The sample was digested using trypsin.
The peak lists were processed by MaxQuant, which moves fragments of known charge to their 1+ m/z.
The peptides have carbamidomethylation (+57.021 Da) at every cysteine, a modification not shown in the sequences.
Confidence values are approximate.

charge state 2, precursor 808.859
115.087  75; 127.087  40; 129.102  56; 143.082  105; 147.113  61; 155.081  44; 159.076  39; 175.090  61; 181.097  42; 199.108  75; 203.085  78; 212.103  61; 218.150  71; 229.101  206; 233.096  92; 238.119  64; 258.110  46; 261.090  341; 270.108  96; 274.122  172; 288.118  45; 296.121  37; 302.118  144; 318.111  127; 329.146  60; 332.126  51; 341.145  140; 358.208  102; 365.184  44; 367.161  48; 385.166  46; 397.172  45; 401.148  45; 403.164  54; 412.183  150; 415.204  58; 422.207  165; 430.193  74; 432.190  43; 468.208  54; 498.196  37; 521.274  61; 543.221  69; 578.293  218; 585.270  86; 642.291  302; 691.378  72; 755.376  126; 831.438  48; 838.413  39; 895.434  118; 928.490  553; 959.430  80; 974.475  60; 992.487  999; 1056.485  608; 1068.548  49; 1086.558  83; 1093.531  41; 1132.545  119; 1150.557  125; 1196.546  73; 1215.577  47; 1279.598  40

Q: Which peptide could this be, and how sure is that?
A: AAMEGTPGM[Oxidation]IGYGM[Oxidation]AK
Match probability: 99%

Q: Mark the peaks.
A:
ion	m/z
a2+	115.087
y1-H2O+	129.102
b2+	143.082
y1+	147.113
y2+	218.150
internal EGT-H2O	270.108
b3+	274.122
internal EGT	288.118
internal PGM[Oxidation]	302.118
internal MEG	318.111
internal AME	332.126
y4-CH4SO+	358.208
y3+	365.184
b4+	403.164
internal PGM[Oxidation]I	415.204
y4+	422.207
y5-CH4SO+	521.274
b6-H2O+	543.221
y6-CH4SO+	578.293
y5+	585.270
y6+	642.291
y7-CH4SO+	691.378
y7+	755.376
y8-CH4SO+	838.413
y9-CH4SO+	895.434
y9+	959.430
y10-CH4SO+	992.487
y10+	1056.485
y11-CH4SO+	1093.531
y12-CH4SO+	1150.557
y12-H2O+	1196.546
y13-CH4SO+	1279.598

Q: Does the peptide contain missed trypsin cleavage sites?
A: Zero.